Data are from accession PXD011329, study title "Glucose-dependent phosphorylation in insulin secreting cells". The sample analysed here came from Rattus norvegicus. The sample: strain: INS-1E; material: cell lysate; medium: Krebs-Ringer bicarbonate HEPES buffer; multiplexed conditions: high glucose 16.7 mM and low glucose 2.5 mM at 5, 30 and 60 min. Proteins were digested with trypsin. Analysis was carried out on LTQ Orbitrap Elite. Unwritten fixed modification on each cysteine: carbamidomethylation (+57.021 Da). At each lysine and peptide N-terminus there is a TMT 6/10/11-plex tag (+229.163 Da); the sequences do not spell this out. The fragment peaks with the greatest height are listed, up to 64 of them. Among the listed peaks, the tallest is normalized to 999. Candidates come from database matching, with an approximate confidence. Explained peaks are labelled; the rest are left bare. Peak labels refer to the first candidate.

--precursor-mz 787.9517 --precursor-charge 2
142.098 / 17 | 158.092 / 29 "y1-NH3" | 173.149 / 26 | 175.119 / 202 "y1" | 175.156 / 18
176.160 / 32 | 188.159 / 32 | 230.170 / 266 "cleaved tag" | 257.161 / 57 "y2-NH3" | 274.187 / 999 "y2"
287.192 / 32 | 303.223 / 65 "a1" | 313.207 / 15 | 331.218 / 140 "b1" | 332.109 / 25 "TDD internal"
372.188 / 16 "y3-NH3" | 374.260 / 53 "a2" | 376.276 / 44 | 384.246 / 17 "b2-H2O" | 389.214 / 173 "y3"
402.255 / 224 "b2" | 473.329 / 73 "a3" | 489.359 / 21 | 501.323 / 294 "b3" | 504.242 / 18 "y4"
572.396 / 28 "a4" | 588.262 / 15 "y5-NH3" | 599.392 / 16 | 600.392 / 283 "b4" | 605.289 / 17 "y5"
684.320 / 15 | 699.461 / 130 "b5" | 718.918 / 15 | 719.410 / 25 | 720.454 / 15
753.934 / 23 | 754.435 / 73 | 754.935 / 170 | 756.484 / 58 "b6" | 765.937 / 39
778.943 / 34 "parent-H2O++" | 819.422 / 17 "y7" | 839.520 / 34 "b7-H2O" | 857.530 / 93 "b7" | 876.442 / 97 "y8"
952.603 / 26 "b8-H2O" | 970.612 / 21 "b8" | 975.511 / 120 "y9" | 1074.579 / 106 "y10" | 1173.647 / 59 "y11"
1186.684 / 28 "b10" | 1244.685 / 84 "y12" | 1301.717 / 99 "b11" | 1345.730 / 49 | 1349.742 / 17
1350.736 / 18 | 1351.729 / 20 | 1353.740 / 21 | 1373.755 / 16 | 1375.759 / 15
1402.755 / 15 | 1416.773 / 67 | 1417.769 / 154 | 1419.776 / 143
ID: TAVVVGTITDDVR
Reliability: 0.99
Error: +0.6 ppm; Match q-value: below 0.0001; Measured neutral mass: 1573.889 Da